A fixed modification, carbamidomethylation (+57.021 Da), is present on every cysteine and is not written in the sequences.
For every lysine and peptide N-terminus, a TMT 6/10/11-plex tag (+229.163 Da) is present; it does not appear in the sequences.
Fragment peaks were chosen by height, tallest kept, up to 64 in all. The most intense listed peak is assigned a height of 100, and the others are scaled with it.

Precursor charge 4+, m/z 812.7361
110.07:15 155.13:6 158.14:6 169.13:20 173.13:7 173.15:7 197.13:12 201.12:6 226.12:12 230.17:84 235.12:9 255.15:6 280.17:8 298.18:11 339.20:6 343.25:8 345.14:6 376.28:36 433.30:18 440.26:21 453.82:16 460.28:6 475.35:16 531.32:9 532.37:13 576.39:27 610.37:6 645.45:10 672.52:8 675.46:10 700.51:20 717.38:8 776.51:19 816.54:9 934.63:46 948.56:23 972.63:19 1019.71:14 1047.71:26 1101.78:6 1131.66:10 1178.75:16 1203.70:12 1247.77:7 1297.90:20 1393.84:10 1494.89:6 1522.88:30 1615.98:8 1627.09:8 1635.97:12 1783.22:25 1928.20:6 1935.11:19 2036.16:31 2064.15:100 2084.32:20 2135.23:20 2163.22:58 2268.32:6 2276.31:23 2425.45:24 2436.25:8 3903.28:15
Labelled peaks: 376.28 (y1 +K) | 475.35 (y2 +V) | 576.39 (y3 +T) | 675.46 (y4 +V) | 776.51 (y5 +T) | 972.63 (y7 +PV) | 816.54 (b4) | 1131.66 (b6 +WE) | 1935.11 (b12) | 2064.15 (b13 +E) | 2163.22 (b14 +V) | 2276.31 (b15 +I) | 2036.16 (a13) | 2135.23 (a14) | 280.17 (int PVT-H2O) | 298.18 (int PVT) | 230.17 (whole tag)
Best hit: SKAAWEAGKFGNEVIPVTVTVK (very strong)
Modified residues: only the fixed ones
Elemental formula: C139[13C]16H251N31[15N]4O39
Monoisotopic mass: 3246.9152 Da
Error: +0.0 ppm
Cleavages seen: 11 of 21
Observed mass: 3246.915 Da
Order not shown by the fragments: S1-A4, W5-E6, A7-N12, P16-V17

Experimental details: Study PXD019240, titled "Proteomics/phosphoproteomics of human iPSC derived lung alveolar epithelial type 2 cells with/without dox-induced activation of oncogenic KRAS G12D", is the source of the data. The sample comes from Homo sapiens. Sample conditions: strain: iPSC line with NKX2-1 GFP and SFTPC tdTomato reporters; material: iPSC-derived alveolar epithelial type 2 cells; genotype: doxycycline-inducible KRAS G12D in AAVS1; extract: whole proteome; tmt mix: doxycycline vs vehicle. Cleaved with trypsin. The data come from Q Exactive HF-X. Charge deconvolution was applied to those fragments whose charge was readable.